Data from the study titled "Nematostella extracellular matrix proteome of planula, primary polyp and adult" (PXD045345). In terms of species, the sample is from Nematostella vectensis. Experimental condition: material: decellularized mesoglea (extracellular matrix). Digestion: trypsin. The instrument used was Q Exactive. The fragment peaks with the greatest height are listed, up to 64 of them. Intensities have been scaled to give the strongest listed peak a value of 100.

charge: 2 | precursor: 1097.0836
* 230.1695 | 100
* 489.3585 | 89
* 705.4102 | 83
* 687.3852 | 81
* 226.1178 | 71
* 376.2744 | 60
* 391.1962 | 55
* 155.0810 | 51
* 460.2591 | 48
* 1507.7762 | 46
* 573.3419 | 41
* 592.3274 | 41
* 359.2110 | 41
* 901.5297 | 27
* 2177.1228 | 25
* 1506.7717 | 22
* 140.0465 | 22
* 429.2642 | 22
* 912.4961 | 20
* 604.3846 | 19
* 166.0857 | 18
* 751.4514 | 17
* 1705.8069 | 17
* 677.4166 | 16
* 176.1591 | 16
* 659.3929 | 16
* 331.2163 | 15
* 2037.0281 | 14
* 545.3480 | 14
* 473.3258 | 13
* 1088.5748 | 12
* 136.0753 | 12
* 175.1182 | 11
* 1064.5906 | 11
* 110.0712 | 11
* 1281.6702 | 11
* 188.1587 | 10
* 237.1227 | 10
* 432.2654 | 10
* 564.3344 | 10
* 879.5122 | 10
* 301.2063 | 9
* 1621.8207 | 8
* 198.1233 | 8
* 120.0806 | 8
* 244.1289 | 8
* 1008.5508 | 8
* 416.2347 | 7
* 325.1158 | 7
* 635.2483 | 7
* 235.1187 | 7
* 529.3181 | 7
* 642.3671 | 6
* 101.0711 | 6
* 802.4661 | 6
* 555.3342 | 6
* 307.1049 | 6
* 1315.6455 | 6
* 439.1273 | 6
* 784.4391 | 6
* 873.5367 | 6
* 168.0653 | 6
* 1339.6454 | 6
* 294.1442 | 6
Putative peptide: (+229.16)-ETLNPQWSEQFDLK(+229.16)
How sure: firm
Other contenders: none in contention
Elemental formula: C94[13C]8H155N21[15N]2O30
Monoisotopic mass: 2192.1519 Da
Precursor mass error: +0.3 ppm
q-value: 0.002
Protein match: C2 domain-containing protein (NEMVEDRAFT_v1g91324, A7RS41)
Peak assignments:
376.2744: y1+
489.3585: y2+
604.3846: y3+
751.4514: y4+
879.5122: y5+
1008.5508: y6+
1281.6702: y8+
1506.7717: y10+
359.2110: b1+
460.2591: b2+
573.3419: b3+
687.3852: b4+
784.4391: b5+
912.4961: b6+
555.3342: b3-H2O+
331.2163: a1+
432.2654: a2+
545.3480: a3+
659.3929: a4+
1088.5748: parent-NH3++
101.0711: Imm-Q
120.0806: Imm-F
230.1695: whole tag